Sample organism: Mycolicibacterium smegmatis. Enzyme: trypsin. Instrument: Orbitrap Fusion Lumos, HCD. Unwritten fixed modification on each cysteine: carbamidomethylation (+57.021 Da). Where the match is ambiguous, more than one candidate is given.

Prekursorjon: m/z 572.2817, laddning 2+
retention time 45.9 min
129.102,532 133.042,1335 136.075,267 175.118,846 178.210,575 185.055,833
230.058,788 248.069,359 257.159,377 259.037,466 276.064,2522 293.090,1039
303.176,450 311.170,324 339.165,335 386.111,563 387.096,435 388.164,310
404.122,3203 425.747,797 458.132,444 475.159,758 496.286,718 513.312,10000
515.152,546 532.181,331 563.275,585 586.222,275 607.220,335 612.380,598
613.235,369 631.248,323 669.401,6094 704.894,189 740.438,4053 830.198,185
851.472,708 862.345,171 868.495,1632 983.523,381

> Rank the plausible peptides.
CDQAGVPLQR [99%]

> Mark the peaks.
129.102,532 [unknown] 133.042,1335 [a1+] 136.075,267 [unknown] 175.118,846 [y1+] 178.210,575 [unknown] 185.055,833 [unknown]
230.058,788 [unknown] 248.069,359 [a2+] 257.159,377 [unknown] 259.037,466 [unknown] 276.064,2522 [b2+] 293.090,1039 [unknown]
303.176,450 [y2+] 311.170,324 [unknown] 339.165,335 [unknown] 386.111,563 [b3-H2O+] 387.096,435 [b3-NH3+] 388.164,310 [unknown]
404.122,3203 [b3+] 425.747,797 [unknown] 458.132,444 [b4-NH3+] 475.159,758 [b4+] 496.286,718 [y4-NH3+] 513.312,10000 [y4+]
515.152,546 [b5-NH3+] 532.181,331 [b5+] 563.275,585 [parent-H2O++] 586.222,275 [unknown] 607.220,335 [unknown] 612.380,598 [y5+]
613.235,369 [b6-H2O+] 631.248,323 [b6+] 669.401,6094 [y6+] 704.894,189 [unknown] 740.438,4053 [y7+] 830.198,185 [unknown]
851.472,708 [y8-NH3+] 862.345,171 [unknown] 868.495,1632 [y8+] 983.523,381 [y9+]

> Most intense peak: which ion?
The peak at m/z 513.312 is y4+: the last 4 residues (PLQR), charge 1+.

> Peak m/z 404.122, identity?
The peak at m/z 404.122 is the ion b3+, which here means the first 3 residues (CDQ), charge 1+.